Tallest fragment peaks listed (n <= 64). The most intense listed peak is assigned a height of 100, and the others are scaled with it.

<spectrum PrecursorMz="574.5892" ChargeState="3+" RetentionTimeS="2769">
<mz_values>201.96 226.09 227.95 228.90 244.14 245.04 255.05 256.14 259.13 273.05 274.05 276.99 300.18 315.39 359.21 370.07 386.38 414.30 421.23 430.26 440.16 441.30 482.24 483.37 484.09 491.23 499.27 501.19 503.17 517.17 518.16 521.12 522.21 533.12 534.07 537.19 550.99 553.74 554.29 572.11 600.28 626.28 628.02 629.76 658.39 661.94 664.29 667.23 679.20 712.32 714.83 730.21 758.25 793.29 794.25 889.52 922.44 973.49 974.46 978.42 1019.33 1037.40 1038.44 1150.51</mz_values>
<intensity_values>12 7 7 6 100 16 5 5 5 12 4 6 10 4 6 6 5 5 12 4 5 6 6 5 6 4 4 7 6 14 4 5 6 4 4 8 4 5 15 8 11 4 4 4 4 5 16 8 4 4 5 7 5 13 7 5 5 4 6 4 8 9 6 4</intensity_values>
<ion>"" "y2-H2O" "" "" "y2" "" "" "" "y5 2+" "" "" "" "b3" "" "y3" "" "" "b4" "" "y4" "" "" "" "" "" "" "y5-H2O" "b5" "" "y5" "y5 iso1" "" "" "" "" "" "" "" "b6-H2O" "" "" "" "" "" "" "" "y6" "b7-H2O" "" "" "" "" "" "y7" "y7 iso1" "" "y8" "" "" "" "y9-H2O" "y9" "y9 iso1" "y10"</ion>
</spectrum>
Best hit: DALNSAIDEEM[Oxidation]SADPK 99%
Mods: oxidation on M11
Elemental formula: C69H112N18O31S
Calculated mass: 1720.7462 Da
Error: -0.2 ppm
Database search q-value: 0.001
Order not fixed by the main ion series: D1-L3, P15-K16

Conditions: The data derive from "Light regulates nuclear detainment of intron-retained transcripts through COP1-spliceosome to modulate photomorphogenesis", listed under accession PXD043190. The sample comes from Arabidopsis thaliana. Sample conditions: genotype: DCS5 overexpression (YFP tag); treatment: immunoprecipitation bait DCS5 (YFP tag). The protein sample was treated with trypsin for digestion. The instrument in this experiment was Orbitrap Fusion; ions were fragmented by HCD. Fragment tolerance: 0.5 m/z.